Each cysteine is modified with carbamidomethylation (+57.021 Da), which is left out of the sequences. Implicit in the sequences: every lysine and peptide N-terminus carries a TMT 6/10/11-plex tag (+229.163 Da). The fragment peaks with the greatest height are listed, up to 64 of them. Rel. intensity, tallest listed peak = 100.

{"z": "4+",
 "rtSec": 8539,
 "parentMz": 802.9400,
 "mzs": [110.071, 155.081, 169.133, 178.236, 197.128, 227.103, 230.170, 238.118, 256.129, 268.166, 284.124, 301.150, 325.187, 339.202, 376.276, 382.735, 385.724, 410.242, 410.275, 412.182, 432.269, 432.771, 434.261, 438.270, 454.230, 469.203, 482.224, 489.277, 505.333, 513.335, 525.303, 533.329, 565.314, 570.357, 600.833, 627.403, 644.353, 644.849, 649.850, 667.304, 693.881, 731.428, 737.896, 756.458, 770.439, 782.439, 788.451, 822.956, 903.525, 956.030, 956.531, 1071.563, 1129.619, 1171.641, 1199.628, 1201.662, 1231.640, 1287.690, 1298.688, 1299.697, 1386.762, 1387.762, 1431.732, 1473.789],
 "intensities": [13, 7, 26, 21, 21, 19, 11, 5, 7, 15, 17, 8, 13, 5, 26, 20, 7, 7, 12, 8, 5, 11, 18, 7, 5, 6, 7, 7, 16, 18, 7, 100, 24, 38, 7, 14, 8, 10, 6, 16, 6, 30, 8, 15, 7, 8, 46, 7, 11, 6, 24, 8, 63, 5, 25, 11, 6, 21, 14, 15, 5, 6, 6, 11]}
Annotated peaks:
m/z 376.276: y1 +K
m/z 513.335: y2 +H
m/z 570.357: y3 +G
m/z 756.458: y5 +SV
m/z 903.525: y6 +F
m/z 1129.619: y8 +PE
m/z 565.314: y8++
m/z 600.833: y9++ +A
m/z 1287.690: y10 +S
m/z 644.353: y10++
m/z 1386.762: y11 +V
m/z 693.881: y11++
m/z 1473.789: y12 +S
m/z 956.030: y17++
m/z 434.261: b2 +FG
m/z 533.329: b3 +V
m/z 731.428: b5 +PT
m/z 788.451: b6 +G
m/z 1071.563: b9 +PEG
m/z 1199.628: b10 +Q
m/z 1298.688: b11 +V
m/z 770.439: b6-H2O
m/z 505.333: a3
m/z 155.081: GP internal
m/z 169.133: VP-CO internal
m/z 197.128: VP internal
m/z 227.103: PE internal
m/z 238.118: PTG-H2O internal
m/z 256.129: PTG internal
m/z 268.166: PVA internal
m/z 284.124: GPE internal
m/z 325.187: QVP internal
m/z 412.182: PEGQ internal
m/z 438.270: PVAGL internal
m/z 482.224: PTGPE internal
m/z 525.303: PVAGLS internal
m/z 110.071: immonium H
m/z 230.170: tag ion
m/z 644.849: y10++ 13C
m/z 1299.697: b11 13C
m/z 1387.762: y11 13C
Proposed peptide: FGVPTGPEGQVPVAGLSVSAPEFSVGHK 0.99
Formula: C141[13C]8H232N34[15N]2O42 | Calculated monoisotopic mass: 3207.7334 Da | Matched intensity: 77% | Bonds covered: 17 of 27 | Species: Felis catus | Measured neutral mass: 3207.731 Da

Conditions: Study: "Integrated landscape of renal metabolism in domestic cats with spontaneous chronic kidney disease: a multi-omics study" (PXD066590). The sample derives from Felis catus. Conditions of this sample: material: kidney medulla. The proteins underwent trypsin digestion. Which instrument? Orbitrap Fusion Lumos.